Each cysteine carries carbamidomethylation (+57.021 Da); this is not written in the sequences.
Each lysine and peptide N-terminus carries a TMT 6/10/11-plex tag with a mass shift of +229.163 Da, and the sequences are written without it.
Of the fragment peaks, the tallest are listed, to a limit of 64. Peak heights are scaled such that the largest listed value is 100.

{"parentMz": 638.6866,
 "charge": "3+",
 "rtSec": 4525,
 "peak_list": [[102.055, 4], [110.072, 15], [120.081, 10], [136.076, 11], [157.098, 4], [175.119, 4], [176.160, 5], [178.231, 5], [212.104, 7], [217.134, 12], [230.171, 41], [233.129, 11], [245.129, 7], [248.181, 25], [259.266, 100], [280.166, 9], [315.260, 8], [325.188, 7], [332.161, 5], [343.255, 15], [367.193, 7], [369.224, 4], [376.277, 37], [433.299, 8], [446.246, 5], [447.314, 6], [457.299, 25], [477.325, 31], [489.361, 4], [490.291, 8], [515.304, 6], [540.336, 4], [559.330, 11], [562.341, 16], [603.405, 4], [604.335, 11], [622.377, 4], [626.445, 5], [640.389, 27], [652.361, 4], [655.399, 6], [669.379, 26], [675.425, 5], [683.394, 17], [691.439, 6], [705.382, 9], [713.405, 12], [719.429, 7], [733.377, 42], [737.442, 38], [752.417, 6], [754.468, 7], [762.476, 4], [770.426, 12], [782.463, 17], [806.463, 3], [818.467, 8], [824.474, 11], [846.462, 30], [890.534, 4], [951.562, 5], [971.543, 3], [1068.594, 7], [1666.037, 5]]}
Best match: LM[+15.9949]NELPFSPYTK (prob. 0.99)
Modifications: oxidation on M2
Monoisotopic mass: 1913.0374 Da
Precursor error: +0.3 ppm
Matched intensity: 52%
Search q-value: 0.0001
Measured neutral mass: 1913.038 Da
Stretches of unproven order: none
Explained peaks: imm E (102.055); imm F (120.081); imm Y (136.076); whole tag (230.171); a1+ (315.260); int PFS (332.161); b1+ (343.255); y4++ (369.224); y1+ (376.277); y2+ (477.325); b2+ (490.291); b3-CH4SO+ (540.336); b3+ (604.335); y3-H2O+ (622.377); y3+ (640.389); b4-CH4SO+ (669.379); a4+ (705.382); y4-H2O+ (719.429); b4+ (733.377); y4+ (737.442); b5-CH4SO+ (782.463); y5-H2O+ (806.463); a5+ (818.467); y5+ (824.474); b5+ (846.462); y6+ (971.543); y7+ (1068.594)

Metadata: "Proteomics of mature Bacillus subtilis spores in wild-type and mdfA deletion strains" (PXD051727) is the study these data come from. The biological source of the sample is Bacillus subtilis PY79. Sample conditions: strain: PY79; material: mature spores; extract: high pH reversed-phase peptide fraction; fraction: 5. Cleaved with trypsin. The mass spectrometer used for acquisition was Orbitrap Fusion.